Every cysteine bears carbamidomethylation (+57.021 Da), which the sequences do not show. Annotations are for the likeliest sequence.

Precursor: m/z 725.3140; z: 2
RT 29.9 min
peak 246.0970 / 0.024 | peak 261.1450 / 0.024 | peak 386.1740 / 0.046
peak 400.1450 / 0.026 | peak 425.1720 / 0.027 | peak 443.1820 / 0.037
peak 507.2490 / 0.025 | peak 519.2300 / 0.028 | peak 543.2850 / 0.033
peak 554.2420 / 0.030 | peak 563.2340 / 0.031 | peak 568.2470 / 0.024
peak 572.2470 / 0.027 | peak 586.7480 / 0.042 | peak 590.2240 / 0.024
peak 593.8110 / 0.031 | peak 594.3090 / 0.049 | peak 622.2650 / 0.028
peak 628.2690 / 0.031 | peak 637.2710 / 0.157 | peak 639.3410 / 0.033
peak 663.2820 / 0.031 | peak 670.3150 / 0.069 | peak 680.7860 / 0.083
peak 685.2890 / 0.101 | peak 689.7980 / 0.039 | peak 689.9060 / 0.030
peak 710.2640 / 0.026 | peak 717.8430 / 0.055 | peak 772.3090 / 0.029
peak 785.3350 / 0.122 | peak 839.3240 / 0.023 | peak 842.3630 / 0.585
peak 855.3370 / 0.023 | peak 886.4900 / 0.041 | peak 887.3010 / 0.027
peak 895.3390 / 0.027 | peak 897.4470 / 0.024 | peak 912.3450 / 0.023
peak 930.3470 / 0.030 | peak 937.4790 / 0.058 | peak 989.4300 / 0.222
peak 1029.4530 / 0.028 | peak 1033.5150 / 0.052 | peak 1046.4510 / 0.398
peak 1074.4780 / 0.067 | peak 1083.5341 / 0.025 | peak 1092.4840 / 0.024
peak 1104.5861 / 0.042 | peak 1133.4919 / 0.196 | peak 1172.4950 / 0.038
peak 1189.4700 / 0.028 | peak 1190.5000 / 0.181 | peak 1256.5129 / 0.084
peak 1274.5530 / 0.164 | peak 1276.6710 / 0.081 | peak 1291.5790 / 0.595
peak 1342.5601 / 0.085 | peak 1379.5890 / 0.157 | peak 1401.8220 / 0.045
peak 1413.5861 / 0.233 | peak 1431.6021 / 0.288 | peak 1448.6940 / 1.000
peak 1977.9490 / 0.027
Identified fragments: 670.3150 y6; 785.3350 y7 +D; 842.3630 y8 +G; 989.4300 y9 +F; 1046.4510 y10 +G; 1133.4919 y11 +S; 1190.5000 y12 +G; 689.7980 y14++ +ST; 895.3390 b10; 1189.4700 b12 +FF; 1172.4950 y12-H2O; 586.7480 y12-H2O++; 637.2710 y13-H2O++; 680.7860 y14-H2O++; 443.1820 b6-H2O
Ranked matches:
- ASTGSGFGDDFFGGK [99%]
PTMs: none | Formula: C64H88N16O23 | Bonds covered: 10 of 14 | From protein: SH3 domain-containing protein (PDIGIT_LOCUS4798, A0A9W4U964) | Residues: 325-339 | Protein's organism: Periconia digitata | Neutral mass: 1448.613 Da | Order taken from the database: S2-T3, G13-K15

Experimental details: The biological material was derived from Periconia digitata. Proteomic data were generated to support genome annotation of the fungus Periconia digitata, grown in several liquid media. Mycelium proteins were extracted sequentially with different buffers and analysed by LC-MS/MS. The sample: strain: Y3 (CNCM I-4278); material: mycelium. Digested with trypsin. MS instrument: timsTOF Pro.